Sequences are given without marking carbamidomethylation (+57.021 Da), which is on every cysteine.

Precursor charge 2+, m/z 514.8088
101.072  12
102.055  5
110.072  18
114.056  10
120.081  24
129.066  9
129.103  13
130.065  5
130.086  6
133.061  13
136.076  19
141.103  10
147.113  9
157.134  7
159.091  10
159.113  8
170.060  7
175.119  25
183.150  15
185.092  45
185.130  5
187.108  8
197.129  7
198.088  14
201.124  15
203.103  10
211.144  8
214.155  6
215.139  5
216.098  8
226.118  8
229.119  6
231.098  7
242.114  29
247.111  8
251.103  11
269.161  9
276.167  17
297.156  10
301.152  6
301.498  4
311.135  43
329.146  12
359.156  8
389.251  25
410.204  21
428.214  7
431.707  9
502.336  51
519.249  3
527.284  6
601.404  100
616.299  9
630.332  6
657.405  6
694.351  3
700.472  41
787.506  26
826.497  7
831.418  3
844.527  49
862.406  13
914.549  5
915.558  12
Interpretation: (ac)-AAGSVVLLTR
Assignment confidence: almost certain, 99%
Modified residues: acetylation on the N-terminus
Elemental formula: C45H81N13O14
Calculated mass: 1027.6026 Da
Precursor error: +0.4 ppm
Intensity explained: 64%
Taxon: Gallus gallus
Identified fragments: y1 = 175.119 | y2 = 276.167 | y3 = 389.251 | y4 = 502.336 | y5 = 601.404 | y6 = 700.472 | y7 = 787.506 | y8 = 844.527 | y9 = 915.558 | b1 = 114.056 | b2 = 185.092 | b3 = 242.114 | b4 = 329.146 | b5 = 428.214 | b6 = 527.284 | b4-H2O = 311.135 | b5-H2O = 410.204 | a4 = 301.152 | int AG-CO = 101.072 | int AG = 129.066 | int SV-CO = 159.113 | int SV = 187.108 | int LT-H2O = 197.129 | int AGS-H2O = 198.088 | int LT = 215.139 | int AGS = 216.098

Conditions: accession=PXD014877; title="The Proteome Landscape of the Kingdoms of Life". Recorded for this sample: organism: Gallus gallus; fraction: high-pH fraction 7. enzyme=trypsin. The measurements used Q Exactive as the mass spectrometer and HCD for fragmentation.